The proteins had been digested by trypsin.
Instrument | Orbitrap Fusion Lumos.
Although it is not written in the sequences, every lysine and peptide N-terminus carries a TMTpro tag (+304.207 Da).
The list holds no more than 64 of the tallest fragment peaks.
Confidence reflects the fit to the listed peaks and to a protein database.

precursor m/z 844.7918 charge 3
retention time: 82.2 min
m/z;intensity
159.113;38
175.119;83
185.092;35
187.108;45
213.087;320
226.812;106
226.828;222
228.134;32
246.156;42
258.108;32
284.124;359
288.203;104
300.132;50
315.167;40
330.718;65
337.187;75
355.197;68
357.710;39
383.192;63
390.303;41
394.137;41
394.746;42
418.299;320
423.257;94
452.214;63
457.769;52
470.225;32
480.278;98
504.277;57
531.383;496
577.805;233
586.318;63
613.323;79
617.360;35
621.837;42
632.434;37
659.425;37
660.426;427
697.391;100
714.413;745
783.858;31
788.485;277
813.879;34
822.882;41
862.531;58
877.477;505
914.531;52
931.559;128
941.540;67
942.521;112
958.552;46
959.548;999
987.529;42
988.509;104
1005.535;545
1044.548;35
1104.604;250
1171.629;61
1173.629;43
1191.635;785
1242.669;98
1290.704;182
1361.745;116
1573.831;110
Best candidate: LIEQGNPDAVSVQYPLSELR (very strong, 99%)
Modifications: only the fixed ones
Formula: C106[13C]7H183N27[15N]2O36
Theoretical neutral mass: 2531.3556 Da
Mass error: -0.8 ppm
Matched intensity: 82%
Cleavages seen: 16 of 19
Precursor neutral mass: 2531.354 Da
Residues the ladder does not order: G5-N6, P7-D8, S17-E18
Marked peaks: int(VS-CO) 159.113; y1 175.119; int(PD-CO) 185.092; int(VS) 187.108; int(PD) 213.087; int(VQ) 228.134; int(EQ) 258.108; int(PDA) 284.124; y2 288.203; int(QGN) 300.132; int(SVQ) 315.167; y6++ 357.710; int(PDAV) 383.192; a1 390.303; b1 418.299; int(PDAVS) 470.225; y4 504.277; b2 531.383; y5 617.360; a3 632.434; b3 660.426; y6-NH3 697.391; y6 714.413; b4 788.485; y7 877.477; a6 931.559; b6-H2O 941.540; b6-NH3 942.521; b6 959.548; y8-H2O 987.529; y8-NH3 988.509; y8 1005.535; y9 1104.604; b8 1171.629; y10-H2O 1173.629; y10 1191.635; b9 1242.669; y11 1290.704; y12 1361.745; y14 1573.831